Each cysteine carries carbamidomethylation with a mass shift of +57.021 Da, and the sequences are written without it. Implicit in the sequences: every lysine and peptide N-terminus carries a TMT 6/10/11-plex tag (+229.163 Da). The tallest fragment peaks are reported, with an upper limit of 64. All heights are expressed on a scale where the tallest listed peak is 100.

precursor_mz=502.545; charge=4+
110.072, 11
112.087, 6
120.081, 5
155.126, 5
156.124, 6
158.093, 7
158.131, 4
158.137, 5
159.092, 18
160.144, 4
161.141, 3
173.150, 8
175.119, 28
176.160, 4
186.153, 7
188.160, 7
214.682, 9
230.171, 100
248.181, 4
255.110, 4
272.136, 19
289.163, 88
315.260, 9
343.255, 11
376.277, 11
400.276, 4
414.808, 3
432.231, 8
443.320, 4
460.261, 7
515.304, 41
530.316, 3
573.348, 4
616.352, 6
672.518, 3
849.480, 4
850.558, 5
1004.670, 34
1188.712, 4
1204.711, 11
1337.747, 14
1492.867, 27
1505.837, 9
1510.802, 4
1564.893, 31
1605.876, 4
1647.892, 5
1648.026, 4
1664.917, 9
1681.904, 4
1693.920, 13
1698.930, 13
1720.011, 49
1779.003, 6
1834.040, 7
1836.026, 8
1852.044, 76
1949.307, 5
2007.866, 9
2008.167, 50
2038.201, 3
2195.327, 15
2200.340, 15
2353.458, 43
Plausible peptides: {"IGDTWSKKDNR": 0.99}
PTMs: only the fixed ones; Elemental formula: C80[13C]12H150N21[15N]3O25; Calculated mass: 2006.1518 Da; Share of listed intensity explained: 40%; Bond coverage: 6 of 10; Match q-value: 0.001; Taxon: Homo sapiens; Precursor neutral mass: 2006.151 Da; Order not fixed by the main ion series: W5-D9
Fragment ions:
imm(R-NH3) 112.087
y1-NH3 158.093
imm(W) 159.092
y1 175.119
intact tag 230.171
y2-NH3 272.136
y2 289.163
a1 315.260
b1 343.255
b2 400.276
b3 515.304
b4 616.352
y6-NH3 1188.712
y8 1492.867
y10-NH3 1647.892
y10 1664.917

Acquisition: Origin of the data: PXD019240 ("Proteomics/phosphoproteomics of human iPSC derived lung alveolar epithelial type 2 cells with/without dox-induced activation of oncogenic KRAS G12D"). The sample originates from Homo sapiens. Experimental condition: strain: iPSC line with NKX2-1 GFP and SFTPC tdTomato reporters; material: iPSC-derived alveolar epithelial type 2 cells; genotype: doxycycline-inducible KRAS G12D in AAVS1; extract: whole proteome; tmt mix: doxycycline vs vehicle. Proteins were subjected to digestion with trypsin. Data were collected on Q Exactive HF-X. Note that fragments of known charge are reported as if singly charged.